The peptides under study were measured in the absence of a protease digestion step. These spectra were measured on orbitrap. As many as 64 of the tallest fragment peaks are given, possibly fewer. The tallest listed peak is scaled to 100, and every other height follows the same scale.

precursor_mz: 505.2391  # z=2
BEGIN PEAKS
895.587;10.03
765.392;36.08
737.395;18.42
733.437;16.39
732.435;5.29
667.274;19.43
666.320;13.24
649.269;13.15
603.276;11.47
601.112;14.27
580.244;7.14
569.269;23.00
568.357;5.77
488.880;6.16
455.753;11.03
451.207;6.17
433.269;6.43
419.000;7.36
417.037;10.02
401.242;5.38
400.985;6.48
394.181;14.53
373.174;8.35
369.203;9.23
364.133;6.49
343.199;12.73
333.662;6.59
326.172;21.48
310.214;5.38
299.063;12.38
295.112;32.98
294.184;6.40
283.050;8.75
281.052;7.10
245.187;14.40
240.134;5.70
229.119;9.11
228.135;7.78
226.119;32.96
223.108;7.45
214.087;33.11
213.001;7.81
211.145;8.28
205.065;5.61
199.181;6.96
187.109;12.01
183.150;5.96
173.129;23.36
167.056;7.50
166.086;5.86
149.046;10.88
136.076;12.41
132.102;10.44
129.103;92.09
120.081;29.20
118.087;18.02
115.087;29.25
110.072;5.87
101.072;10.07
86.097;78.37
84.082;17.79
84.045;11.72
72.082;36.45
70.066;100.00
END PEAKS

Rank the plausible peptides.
{"FM(+15.99)VGESPQV": "99%"}

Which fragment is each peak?
70.066 (imm(P)), 72.082 (imm(V)), 84.045 (imm(E-H2O)), 101.072 (imm(Q)), 118.087 (y1), 120.081 (imm(F)), 228.135 (y2-H2O), 229.119 (y2-NH3), 295.112 (b2), 326.172 (y3-NH3), 343.199 (y3), 373.174 (internal VGES), 394.181 (b3), 451.207 (b4), 580.244 (b5), 603.276 (b6-CH4SO), 649.269 (b6-H2O), 667.274 (b6)

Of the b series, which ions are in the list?
b2, b3, b4, b5 and b6.

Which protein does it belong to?
DNA helicase B (HELB, Q8NG08), residues 1053 to 1061.

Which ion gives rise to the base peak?
m/z 70.066 is assigned as imm(P), that is, the immonium ion of proline.

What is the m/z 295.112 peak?
The peak at m/z 295.112 comes from b2, that is, the first 2 residues (FM), charge 1+.